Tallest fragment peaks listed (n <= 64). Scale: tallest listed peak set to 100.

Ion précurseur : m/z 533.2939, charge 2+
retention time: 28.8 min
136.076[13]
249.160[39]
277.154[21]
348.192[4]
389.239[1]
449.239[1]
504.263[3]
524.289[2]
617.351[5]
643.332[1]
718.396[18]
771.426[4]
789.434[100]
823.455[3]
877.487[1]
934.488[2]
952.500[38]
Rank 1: IYATIDLEK, very strong, 99%
Formula: C49H80N10O16
Calculated monoisotopic mass: 1064.5754 Da
Matched intensity: 98%
Cleavages seen: 6 of 8
Neutral mass: 1064.573 Da
Fragment annotation:
- imm. Y, 136.076
- a2, 249.160
- b2, 277.154
- b3, 348.192
- y3, 389.239
- b4, 449.239
- y4, 504.263
- precursor-18^2, 524.289
- y5, 617.351
- y6, 718.396
- y7-18, 771.426
- y7, 789.434
- y8-18, 934.488
- y8, 952.500

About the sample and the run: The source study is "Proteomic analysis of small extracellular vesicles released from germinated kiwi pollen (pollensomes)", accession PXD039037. Sample organism: Actinidia chinensis. Extracellular vesicles (pollensomes) were isolated from the medium of kiwi pollen germinated in vitro and profiled by proteomics. The aim was to characterise the vesicle proteome and its markers such as ALIX homolog. Experimental condition: material: extracellular vesicles from pollen; treatment: germinated pollen; medium: germination medium (10% sucrose, boric acid, calcium nitrate). Digestion enzyme: trypsin. What were the spectra measured on? TripleTOF 6600.